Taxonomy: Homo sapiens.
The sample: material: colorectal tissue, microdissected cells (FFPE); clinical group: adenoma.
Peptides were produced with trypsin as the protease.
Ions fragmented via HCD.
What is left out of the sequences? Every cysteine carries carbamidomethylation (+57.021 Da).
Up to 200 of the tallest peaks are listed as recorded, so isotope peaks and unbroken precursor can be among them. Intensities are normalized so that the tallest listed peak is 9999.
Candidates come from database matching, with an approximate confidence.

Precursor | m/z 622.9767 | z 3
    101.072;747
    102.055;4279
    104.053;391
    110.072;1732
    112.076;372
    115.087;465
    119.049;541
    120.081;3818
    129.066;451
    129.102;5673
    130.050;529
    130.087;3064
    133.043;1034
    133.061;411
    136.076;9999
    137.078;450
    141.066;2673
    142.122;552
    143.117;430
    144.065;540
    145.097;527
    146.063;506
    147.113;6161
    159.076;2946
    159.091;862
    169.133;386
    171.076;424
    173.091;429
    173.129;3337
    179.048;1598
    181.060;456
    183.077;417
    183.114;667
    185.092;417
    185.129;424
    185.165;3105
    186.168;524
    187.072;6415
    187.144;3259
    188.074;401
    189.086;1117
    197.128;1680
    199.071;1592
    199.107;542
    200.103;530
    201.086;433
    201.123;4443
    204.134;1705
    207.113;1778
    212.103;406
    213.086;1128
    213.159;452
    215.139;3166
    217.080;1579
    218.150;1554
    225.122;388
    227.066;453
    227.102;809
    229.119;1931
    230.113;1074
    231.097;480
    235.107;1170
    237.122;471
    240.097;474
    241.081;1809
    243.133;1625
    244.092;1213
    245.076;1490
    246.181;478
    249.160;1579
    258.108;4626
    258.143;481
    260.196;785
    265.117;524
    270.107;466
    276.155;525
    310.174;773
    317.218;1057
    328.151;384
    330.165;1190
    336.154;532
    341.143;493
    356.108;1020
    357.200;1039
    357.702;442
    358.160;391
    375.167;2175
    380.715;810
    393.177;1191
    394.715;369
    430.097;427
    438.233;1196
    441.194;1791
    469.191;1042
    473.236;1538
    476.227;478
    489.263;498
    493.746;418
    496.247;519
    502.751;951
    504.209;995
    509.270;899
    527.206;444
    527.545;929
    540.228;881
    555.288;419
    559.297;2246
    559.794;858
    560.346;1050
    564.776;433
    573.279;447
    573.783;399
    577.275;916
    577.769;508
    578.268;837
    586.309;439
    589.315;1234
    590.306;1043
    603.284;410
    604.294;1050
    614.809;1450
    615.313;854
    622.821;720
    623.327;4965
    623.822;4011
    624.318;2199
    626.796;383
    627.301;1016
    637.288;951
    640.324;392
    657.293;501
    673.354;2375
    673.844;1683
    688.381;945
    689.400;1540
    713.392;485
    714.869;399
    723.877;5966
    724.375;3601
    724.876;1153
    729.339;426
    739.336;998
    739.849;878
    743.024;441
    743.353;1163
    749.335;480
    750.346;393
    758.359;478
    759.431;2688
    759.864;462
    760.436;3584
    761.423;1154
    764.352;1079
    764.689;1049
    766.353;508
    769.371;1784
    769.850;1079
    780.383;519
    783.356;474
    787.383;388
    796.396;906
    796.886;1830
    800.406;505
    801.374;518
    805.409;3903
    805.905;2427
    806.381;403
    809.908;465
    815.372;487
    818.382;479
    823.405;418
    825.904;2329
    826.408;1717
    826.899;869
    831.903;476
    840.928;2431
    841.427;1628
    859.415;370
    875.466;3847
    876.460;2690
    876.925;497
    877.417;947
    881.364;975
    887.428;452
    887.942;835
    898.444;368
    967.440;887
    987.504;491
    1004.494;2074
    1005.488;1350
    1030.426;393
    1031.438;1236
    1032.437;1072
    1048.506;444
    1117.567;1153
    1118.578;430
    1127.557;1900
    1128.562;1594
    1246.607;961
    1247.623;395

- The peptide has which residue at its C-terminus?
  Residue: lysine (K).

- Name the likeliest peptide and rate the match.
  {"ADAYTVELEN(+0.98)AESRVAK": "99%"}

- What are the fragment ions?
  136.08: Imm-Y, 187.07: b2, 147.11: y1, 723.88: y13^2, 129.10: y1-H2O, 258.11: b3, 201.12: y2-NH3, 102.06: Imm-E, 805.41: y14^2, 875.47: y8, 724.38: y13^2 iso1, 760.44: y7, 215.14: int. EL-CO, 130.09: y1-NH3, 159.08: a2, 840.93: y15^2, 805.91: y14^2 iso1, 673.35: y12^2, 559.30: y10^2, 1004.49: y9, 229.12: int. VE, 796.89: y14-NH3^2, 207.11: int. AY-CO, 841.43: y15^2 iso1, 243.13: int. EL, 199.07: int. ES-H2O, 217.08: int. ES, 218.15: y2, 689.40: y6, 245.08: int. EN(+0.98), 614.81: y11-H2O^2, 438.23: y8^2, 330.17: int. TVE, 235.11: int. AY, 724.88: y13^2 iso2, 1117.57: y10, 189.09: int. ES-CO, 230.11: a3, 317.22: y3, 560.35: y5, 504.21: b5-H2O, 1246.61: y11, 502.75: y9^2, 796.40: y14-H2O^2, 559.79: y10^2 iso1, 615.31: y11-H2O^2 iso1, 380.72: y7^2, 336.15: int. AYT, 265.12: int. YT, 240.10: b3-H2O, 237.12: int. YT-CO, 227.07: int. EN(+0.98)-H2O, 137.08: Imm-Y iso1, 201.09: int. AE, 1118.58: y10 iso1, 173.09: int. AE-CO, 493.75: y9-H2O^2, 183.08: int. AE-H2O, 603.28: b6-H2O, 188.07: b2 iso1, 714.87: y13-H2O^2, 358.16: int. LEN(+0.98), 225.12: int. EL-H2O, 898.44: y16^2